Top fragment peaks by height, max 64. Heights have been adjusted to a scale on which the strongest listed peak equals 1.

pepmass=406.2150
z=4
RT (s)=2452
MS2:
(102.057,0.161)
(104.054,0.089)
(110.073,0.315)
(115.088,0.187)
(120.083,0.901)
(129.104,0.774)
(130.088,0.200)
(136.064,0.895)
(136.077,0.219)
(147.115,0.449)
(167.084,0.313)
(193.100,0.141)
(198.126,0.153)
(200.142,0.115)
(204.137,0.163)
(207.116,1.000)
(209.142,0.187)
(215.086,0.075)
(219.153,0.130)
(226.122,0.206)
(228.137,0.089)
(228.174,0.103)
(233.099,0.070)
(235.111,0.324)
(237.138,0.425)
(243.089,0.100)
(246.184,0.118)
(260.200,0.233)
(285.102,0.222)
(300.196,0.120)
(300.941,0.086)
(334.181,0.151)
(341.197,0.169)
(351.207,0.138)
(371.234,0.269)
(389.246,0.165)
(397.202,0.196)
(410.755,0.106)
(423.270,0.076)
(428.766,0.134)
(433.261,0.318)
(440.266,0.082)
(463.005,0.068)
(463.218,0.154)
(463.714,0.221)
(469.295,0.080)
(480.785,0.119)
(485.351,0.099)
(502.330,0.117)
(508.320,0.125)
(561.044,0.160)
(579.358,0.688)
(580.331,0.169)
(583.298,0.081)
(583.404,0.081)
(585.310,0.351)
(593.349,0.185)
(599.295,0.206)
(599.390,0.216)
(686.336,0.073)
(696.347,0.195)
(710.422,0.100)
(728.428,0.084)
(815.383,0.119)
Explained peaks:
  147.115 y1 +K
  341.197 y3 +GH
  440.266 y4 +V
  686.336 y6 +DM
  815.383 y7 +E
  397.202 y10 3+ +FVQ
  237.138 b2 +HV
  433.261 b4 +PV
  580.331 b5 +F
  129.104 y1-H2O
  130.088 y1-NH3
  463.218 y8-H2O 2+
  463.714 y8-NH3 2+
  209.142 a2
  102.057 E immonium
  104.054 M immonium
  110.073 H immonium
  120.083 F immonium
Leading candidate: HVPVFVQEDMVGHK
Confidence: almost certain, 99%
Elemental formula: C73H112N20O20S | Calculated monoisotopic mass: 1620.8082 Da | Intensity explained: 36% | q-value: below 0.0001 | Protein match: Small ribosomal subunit protein uS19 (rpsS, A0AB35FZX3) | Residues: 57-70 | Taxon: Leuconostoc gelidum

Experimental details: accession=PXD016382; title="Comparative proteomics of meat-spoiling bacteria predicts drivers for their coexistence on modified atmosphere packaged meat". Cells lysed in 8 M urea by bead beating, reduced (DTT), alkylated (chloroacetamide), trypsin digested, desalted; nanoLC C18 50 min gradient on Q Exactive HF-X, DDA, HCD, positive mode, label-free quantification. Sample details: material: bacterial cells; medium: meat simulation medium; time: exponential growth phase. Peptides were generated by digestion with trypsin. Data were collected with HCD fragmentation on Q Exactive HF-X.